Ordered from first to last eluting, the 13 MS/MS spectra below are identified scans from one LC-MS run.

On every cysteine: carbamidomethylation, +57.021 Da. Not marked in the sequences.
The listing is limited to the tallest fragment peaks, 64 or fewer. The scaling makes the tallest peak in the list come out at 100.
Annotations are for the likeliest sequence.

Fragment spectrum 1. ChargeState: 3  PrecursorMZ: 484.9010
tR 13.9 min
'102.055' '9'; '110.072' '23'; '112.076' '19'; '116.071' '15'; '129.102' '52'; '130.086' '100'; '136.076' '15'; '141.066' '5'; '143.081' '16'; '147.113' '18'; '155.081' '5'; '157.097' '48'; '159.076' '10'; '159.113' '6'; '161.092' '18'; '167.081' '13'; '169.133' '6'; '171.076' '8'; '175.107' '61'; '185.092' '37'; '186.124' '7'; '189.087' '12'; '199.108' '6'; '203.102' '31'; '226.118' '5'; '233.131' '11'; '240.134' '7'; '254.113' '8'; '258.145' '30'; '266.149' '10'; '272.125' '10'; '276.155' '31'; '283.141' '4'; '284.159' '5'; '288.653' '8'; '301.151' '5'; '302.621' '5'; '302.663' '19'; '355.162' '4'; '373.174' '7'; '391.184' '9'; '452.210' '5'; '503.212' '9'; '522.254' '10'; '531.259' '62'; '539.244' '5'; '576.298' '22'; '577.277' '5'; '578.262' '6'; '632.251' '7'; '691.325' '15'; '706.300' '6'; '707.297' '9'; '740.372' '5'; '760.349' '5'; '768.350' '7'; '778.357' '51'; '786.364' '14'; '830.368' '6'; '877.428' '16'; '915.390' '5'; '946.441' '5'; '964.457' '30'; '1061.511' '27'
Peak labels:
147.11 → y1 +K
276.16 → y2 +E
576.30 → y5 +GKD
288.65 → y5^2+
691.33 → y6 +D
778.36 → y7 +S
877.43 → y8 +V
964.46 → y9 +S
203.10 → b2 +TT
391.18 → b4 +ST
1061.51 → b11
531.26 → b11^2+
129.10 → y1-H2O
130.09 → y1-NH3
258.15 → y2-H2O
760.35 → y7-H2O
946.44 → y9-H2O
185.09 → b2-H2O
272.13 → b3-H2O
373.17 → b4-H2O
522.25 → b11-H2O^2+
175.11 → a2
161.09 → int(TS-CO)
171.08 → int(TS-H2O)
186.12 → int(GK)
189.09 → int(TS)
199.11 → int(TP)
266.15 → int(PSV-H2O)
284.16 → int(PSV)
301.15 → int(DGK)
102.06 → Imm-E
Assignment: TTSTPSVSDGKDEK via the M+1 peak, near certain

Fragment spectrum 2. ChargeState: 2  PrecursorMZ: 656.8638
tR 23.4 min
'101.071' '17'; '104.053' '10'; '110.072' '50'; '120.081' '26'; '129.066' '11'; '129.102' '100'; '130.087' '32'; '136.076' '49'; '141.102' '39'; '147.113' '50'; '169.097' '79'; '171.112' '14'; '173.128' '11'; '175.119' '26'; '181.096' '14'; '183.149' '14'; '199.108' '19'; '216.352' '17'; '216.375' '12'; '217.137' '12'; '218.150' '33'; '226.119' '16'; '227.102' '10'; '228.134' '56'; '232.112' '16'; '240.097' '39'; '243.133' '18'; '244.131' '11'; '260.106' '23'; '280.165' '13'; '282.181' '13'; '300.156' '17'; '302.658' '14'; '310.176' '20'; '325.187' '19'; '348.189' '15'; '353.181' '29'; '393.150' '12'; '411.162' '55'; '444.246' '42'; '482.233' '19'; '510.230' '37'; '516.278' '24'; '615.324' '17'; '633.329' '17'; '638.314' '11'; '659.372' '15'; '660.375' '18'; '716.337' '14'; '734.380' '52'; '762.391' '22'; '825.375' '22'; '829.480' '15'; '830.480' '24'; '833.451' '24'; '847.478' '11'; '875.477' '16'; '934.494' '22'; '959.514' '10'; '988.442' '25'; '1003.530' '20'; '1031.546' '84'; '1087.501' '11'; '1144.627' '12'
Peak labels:
175.12 → y1 +R
633.33 → y6
734.38 → y7 +T
833.45 → y8 +V
934.49 → y9 +T
1031.55 → y10 +P
516.28 → y10^2+
1144.63 → y11 +L
169.10 → b2 +AP
282.18 → b3 +L
615.32 → y6-H2O
141.10 → a2
Assignment: APLPTVTTTANAR, near certain

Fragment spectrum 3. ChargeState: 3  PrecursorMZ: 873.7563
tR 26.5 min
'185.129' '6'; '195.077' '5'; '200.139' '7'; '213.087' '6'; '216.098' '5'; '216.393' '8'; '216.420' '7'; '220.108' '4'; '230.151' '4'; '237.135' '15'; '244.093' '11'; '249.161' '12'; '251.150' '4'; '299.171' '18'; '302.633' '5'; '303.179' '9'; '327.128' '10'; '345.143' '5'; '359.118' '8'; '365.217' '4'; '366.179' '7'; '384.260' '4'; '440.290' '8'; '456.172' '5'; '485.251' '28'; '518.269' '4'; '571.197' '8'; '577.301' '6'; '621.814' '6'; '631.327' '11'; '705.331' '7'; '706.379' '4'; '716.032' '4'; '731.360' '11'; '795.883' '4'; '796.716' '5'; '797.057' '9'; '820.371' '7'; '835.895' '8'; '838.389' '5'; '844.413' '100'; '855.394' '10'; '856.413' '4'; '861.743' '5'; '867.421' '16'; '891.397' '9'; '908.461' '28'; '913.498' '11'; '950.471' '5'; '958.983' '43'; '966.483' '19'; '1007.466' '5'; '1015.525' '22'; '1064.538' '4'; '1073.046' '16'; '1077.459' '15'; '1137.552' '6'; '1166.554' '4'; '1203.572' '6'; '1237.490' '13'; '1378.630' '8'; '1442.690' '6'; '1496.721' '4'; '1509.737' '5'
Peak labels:
485.25 → y3 +FYR
855.39 → y7
631.33 → y10^2+ +HLR
731.36 → y12^2+ +AE
795.88 → y13^2+ +E
844.41 → y14^2+ +P
908.46 → y15^2+ +K
958.98 → y16^2+ +T
1015.53 → y17^2+ +L
1073.05 → y18^2+ +D
1137.55 → y19^2+ +E
345.14 → b3 +ETN
966.48 → b17^2+
838.39 → y7-NH3
835.90 → y14-NH3^2+
950.47 → y16-NH3^2+
1064.54 → y18-NH3^2+
213.09 → b2-H2O
327.13 → b3-H2O
456.17 → b4-H2O
571.20 → b5-H2O
867.42 → parent-H2O^3+
216.10 → int(TN)
230.15 → int(TK)
244.09 → int(NE)
251.15 → int(HL)
359.12 → int(NED)
440.29 → int(LTKP)
Assignment: ETNEDLTKPEAEHLRPASDFYR via the M+1 peak, near certain

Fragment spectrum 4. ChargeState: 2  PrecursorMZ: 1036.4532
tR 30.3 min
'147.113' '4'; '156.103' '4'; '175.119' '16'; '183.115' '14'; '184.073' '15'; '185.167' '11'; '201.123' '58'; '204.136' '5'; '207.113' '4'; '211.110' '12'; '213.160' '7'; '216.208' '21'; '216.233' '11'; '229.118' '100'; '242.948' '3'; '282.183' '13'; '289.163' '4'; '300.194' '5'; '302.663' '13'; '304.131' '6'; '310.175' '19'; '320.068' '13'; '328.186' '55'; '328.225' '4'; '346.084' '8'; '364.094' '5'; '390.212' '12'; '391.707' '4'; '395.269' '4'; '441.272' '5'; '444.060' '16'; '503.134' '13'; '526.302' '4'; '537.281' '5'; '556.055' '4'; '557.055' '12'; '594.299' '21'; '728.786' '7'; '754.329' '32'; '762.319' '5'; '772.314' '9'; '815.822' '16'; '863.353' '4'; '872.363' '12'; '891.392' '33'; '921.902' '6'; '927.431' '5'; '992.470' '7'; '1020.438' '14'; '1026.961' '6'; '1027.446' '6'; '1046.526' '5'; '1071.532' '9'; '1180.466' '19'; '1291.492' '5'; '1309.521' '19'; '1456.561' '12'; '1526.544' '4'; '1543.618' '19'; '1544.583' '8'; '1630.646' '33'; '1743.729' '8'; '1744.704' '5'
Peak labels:
175.12 → y1 +R
289.16 → y2 +N
390.21 → y3 +T
537.28 → y4 +F
594.30 → y5 +G
754.33 → y6 +C
891.39 → y7 +H
1020.44 → y8 +E
1180.47 → y9 +C
1309.52 → y10 +E
1456.56 → y11 +F
728.79 → y11^2+
1543.62 → y12 +S
772.31 → y12^2+
1630.65 → y13 +S
815.82 → y13^2+
1743.73 → y14 +I
872.36 → y14^2+
921.90 → y15^2+ +V
229.12 → b2 +EV
328.19 → b3 +V
441.27 → b4 +I
1291.49 → y10-H2O
863.35 → y14-H2O^2+
211.11 → b2-H2O
310.18 → b3-H2O
201.12 → a2
300.19 → a3
1026.96 → parent-H2O^2+
1027.45 → parent-NH3^2+
185.17 → int(VI-CO)
213.16 → int(VI)
Assignment: EVVISSFECEHCGFTNR via the M+1 peak, near certain

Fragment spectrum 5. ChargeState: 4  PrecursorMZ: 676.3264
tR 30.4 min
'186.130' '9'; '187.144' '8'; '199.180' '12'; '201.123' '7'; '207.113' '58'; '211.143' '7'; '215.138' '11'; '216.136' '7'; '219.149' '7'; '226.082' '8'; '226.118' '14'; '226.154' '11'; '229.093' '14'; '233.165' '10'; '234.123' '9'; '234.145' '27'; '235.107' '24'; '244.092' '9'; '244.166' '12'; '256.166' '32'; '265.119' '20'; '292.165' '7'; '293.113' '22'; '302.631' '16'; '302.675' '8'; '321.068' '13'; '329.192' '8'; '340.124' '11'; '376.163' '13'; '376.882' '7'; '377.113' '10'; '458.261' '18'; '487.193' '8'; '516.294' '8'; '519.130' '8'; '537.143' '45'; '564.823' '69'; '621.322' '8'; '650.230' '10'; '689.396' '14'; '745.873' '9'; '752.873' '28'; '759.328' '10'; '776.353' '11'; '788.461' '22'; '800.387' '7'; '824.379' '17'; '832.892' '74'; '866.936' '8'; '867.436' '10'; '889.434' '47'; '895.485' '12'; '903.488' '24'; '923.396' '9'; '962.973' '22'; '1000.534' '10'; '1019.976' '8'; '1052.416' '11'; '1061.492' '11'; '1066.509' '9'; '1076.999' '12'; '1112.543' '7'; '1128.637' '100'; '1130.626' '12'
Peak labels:
234.15 → y2 +SK
689.40 → y6
788.46 → y7 +V
903.49 → y8 +D
516.29 → y9^2+ +K
1128.64 → y10 +P
564.82 → y10^2+
376.88 → y10^3+
752.87 → y13^2+ +CTD
832.89 → y14^2+ +C
889.43 → y15^2+ +I
962.97 → y16^2+ +F
1019.98 → y17^2+ +N
1077.00 → y18^2+ +N
256.17 → b3 +LAA
776.35 → b7
216.14 → y2-H2O
824.38 → y14-NH3^2+
759.33 → b7-NH3
207.11 → int(AY-CO)
226.08 → int(EN-H2O)
226.15 → int(PK)
229.09 → int(NN)
235.11 → int(AY)
244.09 → int(EN)
265.12 → int(YE-CO)
293.11 → int(YE)
321.07 → int(CC)
376.16 → int(NNF)
377.11 → int(CTD)
537.14 → int(CCTD)
Assignment: LAAYENNFICCTDPKDVARVESK via the M+2 peak, near certain

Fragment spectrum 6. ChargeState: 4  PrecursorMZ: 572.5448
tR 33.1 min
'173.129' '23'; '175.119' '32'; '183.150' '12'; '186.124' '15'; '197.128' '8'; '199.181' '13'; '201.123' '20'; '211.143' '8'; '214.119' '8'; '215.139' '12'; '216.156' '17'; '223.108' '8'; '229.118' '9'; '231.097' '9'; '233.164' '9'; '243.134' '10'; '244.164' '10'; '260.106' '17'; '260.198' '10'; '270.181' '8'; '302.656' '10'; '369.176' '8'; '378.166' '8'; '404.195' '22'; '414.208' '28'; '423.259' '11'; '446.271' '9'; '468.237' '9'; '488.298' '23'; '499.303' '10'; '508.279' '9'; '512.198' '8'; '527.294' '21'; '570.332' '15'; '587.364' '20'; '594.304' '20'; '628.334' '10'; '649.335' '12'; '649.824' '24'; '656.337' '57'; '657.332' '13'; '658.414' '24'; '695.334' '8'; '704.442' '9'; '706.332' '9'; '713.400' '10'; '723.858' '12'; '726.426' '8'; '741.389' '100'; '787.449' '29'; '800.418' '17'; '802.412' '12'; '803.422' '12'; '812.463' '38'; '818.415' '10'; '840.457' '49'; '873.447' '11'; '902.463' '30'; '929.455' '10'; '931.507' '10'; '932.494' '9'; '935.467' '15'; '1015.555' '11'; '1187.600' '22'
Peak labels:
488.30 → y4
587.36 → y5 +V
787.45 → y7 +EA
902.46 → y8 +D
1015.56 → y9 +L
508.28 → y9^2+
1187.60 → y11 +GD
594.30 → y11^2+
723.86 → y13^2+ +MQ
741.39 → b7
840.46 → b8 +V
570.33 → y5-NH3
649.34 → y12-H2O^2+
649.82 → y12-NH3^2+
935.47 → y18-H2O^2+
812.46 → a8
270.18 → int(IGV)
Assignment: RLEGDIGVMQGDLDEAVNARK via the M+1 peak, very likely

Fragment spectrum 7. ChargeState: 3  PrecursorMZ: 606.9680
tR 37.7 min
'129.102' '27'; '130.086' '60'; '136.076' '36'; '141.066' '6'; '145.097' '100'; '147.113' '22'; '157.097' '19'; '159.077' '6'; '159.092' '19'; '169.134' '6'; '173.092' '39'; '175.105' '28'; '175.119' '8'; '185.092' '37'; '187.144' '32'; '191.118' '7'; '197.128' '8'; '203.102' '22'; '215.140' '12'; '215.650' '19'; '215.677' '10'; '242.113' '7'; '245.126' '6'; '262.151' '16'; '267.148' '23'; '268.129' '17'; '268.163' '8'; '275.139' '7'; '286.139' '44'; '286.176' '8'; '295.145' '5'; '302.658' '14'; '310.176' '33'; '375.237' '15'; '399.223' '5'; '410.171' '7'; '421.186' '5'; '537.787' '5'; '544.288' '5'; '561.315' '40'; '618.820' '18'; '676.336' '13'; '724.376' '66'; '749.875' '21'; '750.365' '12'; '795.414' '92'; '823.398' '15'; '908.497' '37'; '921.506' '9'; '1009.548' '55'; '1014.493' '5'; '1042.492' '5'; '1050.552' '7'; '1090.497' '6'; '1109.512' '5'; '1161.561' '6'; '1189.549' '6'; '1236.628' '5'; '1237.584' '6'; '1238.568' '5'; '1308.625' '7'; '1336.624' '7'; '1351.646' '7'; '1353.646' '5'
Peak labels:
147.11 → y1 +K
310.18 → y2 +Y
921.51 → y7
1050.55 → y8 +E
1236.63 → y9 +W
618.82 → y9^2+
1351.65 → y10 +D
676.34 → y10^2+
749.88 → y11^2+ +F
823.40 → y12^2+ +F
173.09 → b2 +TA
129.10 → y1-H2O
130.09 → y1-NH3
145.10 → a2
410.17 → int(FFD)
136.08 → Imm-Y
159.09 → Imm-W
Assignment: TAFFDWELRDQVYK via the M+1 peak, near certain

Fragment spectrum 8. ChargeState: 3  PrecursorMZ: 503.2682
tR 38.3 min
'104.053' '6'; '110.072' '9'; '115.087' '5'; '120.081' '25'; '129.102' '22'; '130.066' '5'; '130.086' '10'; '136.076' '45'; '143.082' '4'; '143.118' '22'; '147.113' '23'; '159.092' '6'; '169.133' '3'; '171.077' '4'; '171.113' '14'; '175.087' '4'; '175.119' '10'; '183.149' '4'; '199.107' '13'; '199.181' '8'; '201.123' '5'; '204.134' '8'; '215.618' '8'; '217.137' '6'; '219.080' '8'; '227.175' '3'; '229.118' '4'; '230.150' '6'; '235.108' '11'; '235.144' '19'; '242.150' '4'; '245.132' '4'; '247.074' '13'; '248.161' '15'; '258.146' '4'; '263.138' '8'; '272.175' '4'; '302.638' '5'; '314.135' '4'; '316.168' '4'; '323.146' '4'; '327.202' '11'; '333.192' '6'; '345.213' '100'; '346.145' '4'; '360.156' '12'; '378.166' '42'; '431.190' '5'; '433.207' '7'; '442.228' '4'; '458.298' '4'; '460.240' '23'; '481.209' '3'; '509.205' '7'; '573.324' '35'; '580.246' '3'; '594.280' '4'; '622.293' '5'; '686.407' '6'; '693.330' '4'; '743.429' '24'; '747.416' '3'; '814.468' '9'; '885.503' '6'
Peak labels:
147.11 → y1 +K
248.16 → y2 +T
345.21 → y3 +P
460.24 → y4 +D
573.32 → y5 +I
686.41 → y6 +I
743.43 → y7 +G
814.47 → y8 +A
885.50 → y9 +A
263.14 → b2 +YV
378.17 → b3 +D
509.21 → b4 +M
622.29 → b5 +I
693.33 → b6 +A
129.10 → y1-H2O
130.09 → y1-NH3
230.15 → y2-H2O
327.20 → y3-H2O
442.23 → y4-H2O
245.13 → b2-H2O
360.16 → b3-H2O
235.14 → a2
481.21 → a4
115.09 → int(AA-CO)
143.08 → int(AA)
143.12 → int(GI-CO)
171.11 → int(GI)
199.11 → int(PT)
199.18 → int(II-CO)
201.12 → int(ID-CO)
219.08 → int(DM-CO)
227.18 → int(II)
229.12 → int(ID)
242.15 → int(AGI)
247.07 → int(DM)
314.14 → int(DPT)
316.17 → int(MIA)
346.15 → int(VDM)
104.05 → Imm-M
136.08 → Imm-Y
Assignment: YVDMIAAGIIDPTK via the M+1 peak, near certain

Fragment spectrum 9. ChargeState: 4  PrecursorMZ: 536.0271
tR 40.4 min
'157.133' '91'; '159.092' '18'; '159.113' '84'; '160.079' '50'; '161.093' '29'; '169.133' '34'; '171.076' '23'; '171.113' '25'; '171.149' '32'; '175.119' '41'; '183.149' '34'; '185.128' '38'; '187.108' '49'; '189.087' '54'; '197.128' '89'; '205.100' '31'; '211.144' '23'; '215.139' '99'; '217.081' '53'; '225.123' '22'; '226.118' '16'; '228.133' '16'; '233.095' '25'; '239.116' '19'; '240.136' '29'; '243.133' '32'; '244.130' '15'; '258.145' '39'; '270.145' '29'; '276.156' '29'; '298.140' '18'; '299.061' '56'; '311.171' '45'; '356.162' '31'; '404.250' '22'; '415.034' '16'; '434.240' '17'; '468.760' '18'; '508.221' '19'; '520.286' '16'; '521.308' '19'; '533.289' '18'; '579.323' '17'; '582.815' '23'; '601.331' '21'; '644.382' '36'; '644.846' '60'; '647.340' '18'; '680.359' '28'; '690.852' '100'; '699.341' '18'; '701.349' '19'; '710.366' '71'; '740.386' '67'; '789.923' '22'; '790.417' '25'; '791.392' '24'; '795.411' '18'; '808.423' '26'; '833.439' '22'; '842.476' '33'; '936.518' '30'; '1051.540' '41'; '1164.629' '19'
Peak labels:
276.16 → y2 +EK
404.25 → y3 +K
533.29 → y4 +E
680.36 → y5 +F
808.42 → y6 +Q
270.15 → y6^3+
936.52 → y7 +K
468.76 → y7^2+
1051.54 → y8 +D
1164.63 → y9 +I
582.82 → y9^2+
647.34 → y10^2+ +E
690.85 → y11^2+ +S
740.39 → y12^2+ +V
789.92 → y13^2+ +V
833.44 → y14^2+ +S
243.13 → b2 +EL
258.15 → y2-H2O
790.42 → y6-H2O
791.39 → y6-NH3
225.12 → b2-H2O
356.16 → b3-H2O
215.14 → a2
Assignment: ELMTSVVSEIDKQFEKEK via the M+1 peak, near certain

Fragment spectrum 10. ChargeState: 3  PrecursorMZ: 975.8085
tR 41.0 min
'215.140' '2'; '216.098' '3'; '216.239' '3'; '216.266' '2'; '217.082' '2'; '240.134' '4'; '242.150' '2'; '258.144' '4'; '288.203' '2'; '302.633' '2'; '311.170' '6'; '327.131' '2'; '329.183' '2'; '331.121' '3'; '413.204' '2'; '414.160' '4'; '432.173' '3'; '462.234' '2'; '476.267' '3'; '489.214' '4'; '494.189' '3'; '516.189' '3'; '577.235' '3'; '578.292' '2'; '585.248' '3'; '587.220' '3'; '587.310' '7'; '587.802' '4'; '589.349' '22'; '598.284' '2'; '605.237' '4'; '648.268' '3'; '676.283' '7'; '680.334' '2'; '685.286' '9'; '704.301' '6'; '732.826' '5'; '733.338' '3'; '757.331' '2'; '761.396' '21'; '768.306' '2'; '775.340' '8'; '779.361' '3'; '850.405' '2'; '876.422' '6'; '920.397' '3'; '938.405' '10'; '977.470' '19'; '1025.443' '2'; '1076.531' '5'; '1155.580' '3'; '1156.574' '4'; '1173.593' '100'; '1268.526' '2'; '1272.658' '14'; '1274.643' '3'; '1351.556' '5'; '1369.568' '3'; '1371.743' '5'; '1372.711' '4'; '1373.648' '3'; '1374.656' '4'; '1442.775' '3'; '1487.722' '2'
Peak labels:
288.20 → y2 +IR
476.27 → y4 +GM
589.35 → y5 +I
761.40 → y7 +GD
876.42 → y8 +D
977.47 → y9 +T
1076.53 → y10 +V
1173.59 → y11 +P
587.31 → y11^2+
1272.66 → y12 +V
1371.74 → y13 +V
1442.78 → y14 +A
258.14 → b3 +AVS
329.18 → b4 +A
489.21 → b5 +C
704.30 → b8 +SGA
775.34 → b9 +A
938.41 → b10 +Y
1025.44 → b11 +S
1268.53 → b13 +QD
1369.57 → b14 +T
1155.58 → y11-H2O
1156.57 → y11-NH3
578.29 → y11-H2O^2+
240.13 → b3-H2O
311.17 → b4-H2O
757.33 → b9-H2O
920.40 → b10-H2O
1351.56 → b14-H2O
215.14 → int(TL)
216.10 → int(SQ)
217.08 → int(DT)
413.20 → int(PVTD)
432.17 → int(SQDT)
494.19 → int(YSQD)
585.25 → int(PVTDGD)
Assignment: AVSACSGAAYSQDTLAVVPVTDGDIGMIR via the M+1 peak, near certain

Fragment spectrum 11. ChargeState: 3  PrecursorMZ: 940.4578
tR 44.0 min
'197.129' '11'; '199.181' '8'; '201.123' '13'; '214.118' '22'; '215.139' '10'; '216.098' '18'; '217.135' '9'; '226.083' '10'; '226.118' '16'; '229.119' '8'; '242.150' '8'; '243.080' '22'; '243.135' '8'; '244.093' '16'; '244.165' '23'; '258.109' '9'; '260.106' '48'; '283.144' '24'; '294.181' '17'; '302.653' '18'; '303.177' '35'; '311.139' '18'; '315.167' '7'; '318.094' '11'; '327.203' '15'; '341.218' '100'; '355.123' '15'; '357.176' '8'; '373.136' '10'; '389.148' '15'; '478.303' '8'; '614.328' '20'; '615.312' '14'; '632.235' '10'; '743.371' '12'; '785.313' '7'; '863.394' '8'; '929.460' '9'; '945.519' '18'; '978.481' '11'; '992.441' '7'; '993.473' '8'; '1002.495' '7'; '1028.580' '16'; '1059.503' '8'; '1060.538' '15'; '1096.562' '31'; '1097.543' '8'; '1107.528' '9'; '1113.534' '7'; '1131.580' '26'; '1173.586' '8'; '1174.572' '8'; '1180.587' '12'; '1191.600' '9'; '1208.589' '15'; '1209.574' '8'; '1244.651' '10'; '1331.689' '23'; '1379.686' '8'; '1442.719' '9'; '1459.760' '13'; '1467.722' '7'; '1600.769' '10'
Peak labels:
244.17 → y2 +PK
341.22 → y3 +P
945.52 → y8
1060.54 → y9 +D
1131.58 → y10 +A
1244.65 → y11 +L
1331.69 → y12 +S
1459.76 → y13 +Q
260.11 → b2 +MQ
389.15 → b3 +E
632.24 → b5 +NE
614.33 → y11-NH3^2+
1442.72 → y13-NH3
243.08 → b2-NH3
318.09 → int(SDD)
327.20 → int(TKP)
355.12 → int(ENE-H2O)
357.18 → int(NEL)
373.14 → int(ENE)
Assignment: MQENELASDDLLQSLADNFNTKPPK via the M+1 peak, very likely

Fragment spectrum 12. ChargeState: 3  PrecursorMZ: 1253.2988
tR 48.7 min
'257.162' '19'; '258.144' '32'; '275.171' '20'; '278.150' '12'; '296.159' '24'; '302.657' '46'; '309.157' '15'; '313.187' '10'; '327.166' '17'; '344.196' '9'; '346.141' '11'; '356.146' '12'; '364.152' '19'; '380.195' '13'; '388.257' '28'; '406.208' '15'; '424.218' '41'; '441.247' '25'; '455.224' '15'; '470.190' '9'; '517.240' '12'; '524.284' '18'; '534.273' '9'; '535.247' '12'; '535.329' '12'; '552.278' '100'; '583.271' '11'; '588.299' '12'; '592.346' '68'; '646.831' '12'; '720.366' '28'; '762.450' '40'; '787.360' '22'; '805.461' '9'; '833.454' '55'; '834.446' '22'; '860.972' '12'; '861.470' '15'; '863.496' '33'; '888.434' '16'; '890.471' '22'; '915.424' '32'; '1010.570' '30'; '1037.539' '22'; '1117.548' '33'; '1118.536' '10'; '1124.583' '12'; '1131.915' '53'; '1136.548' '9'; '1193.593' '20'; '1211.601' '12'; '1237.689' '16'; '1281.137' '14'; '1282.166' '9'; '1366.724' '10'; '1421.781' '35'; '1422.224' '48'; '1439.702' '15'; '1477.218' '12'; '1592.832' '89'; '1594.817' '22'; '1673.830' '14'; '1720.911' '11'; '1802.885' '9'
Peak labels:
275.17 → y2 +QK
388.26 → y3 +L
535.33 → y4 +F
592.35 → y5 +G
762.45 → y7 +GI
863.50 → y8 +T
1010.57 → y9 +F
1237.69 → y11 +NL
1366.72 → y12 +E
1592.83 → y14 +PE
1720.91 → y15 +K
860.97 → y15^2+
1281.14 → y23^2+
1131.92 → y31^3+
364.15 → b3 +SFE
787.36 → b7
915.42 → b8 +Q
1673.83 → b16
1802.89 → b17 +E
257.16 → y2-H2O
258.14 → y2-NH3
346.14 → b3-H2O
278.15 → int(PPT-H2O)
296.16 → int(PPT)
309.16 → int(PTQ-H2O)
327.17 → int(PTQ)
356.15 → int(PEE)
424.22 → int(PPTQ)
455.22 → int(PTQQ)
470.19 → int(PEEN)
552.28 → int(PPTQQ)
583.27 → int(PEENL)
861.47 → y15^2+ iso1
Assignment: SFEPPTQQPAIGFSSVESFKPEENLFTGIGFLQK via the M+1 peak, near certain

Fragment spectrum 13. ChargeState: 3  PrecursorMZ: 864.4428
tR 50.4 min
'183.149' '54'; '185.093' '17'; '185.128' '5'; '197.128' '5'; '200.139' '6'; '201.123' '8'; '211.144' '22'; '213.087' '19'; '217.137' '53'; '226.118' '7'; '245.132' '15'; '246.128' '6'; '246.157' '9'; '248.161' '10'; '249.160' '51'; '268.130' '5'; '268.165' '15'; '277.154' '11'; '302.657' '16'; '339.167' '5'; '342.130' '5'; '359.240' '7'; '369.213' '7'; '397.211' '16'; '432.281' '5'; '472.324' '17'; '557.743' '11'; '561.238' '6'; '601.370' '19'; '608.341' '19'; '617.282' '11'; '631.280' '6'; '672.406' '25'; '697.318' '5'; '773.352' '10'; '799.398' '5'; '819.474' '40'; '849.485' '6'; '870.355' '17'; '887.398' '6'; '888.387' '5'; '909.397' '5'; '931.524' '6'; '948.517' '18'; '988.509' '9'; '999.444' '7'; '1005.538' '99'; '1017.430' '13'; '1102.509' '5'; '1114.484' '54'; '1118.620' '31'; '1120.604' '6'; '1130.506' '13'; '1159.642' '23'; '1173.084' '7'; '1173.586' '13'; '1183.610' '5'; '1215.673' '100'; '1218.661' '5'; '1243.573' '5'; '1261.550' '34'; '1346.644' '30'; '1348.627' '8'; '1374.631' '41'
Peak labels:
246.16 → y2 +AR
359.24 → y3 +L
472.32 → y4 +L
601.37 → y5 +E
672.41 → y6 +A
819.47 → y7 +F
948.52 → y8 +E
1005.54 → y9 +G
1118.62 → y10 +L
1215.67 → y11 +P
608.34 → y11^2+
1173.08 → y20^2+
245.13 → b2 +MI
1114.48 → b9
557.74 → b9^2+
1261.55 → b10 +F
631.28 → b10^2+
1374.63 → b11 +L
988.51 → y9-NH3
217.14 → a2
1346.64 → a11
183.15 → int(LP-CO)
185.13 → int(LA)
211.14 → int(LP)
268.17 → int(PLG)
342.13 → int(PED)
397.21 → int(PLGE)
1173.59 → y20^2+ iso1
Assignment: MIEENRPEDFLPLGEFAELLAR via the M+2 peak, near certain

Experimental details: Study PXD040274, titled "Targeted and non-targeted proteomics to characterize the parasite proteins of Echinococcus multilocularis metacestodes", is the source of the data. Sample organism: Echinococcus multilocularis. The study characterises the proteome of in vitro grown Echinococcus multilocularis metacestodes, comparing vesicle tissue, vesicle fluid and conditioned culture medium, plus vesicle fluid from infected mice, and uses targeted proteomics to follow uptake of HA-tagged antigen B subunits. Conditions of this sample: material: metacestode vesicle tissue; method: nanoLC C18, Q Exactive, data-dependent label-free. The enzyme used for digestion was trypsin. The fragmentation method was HCD.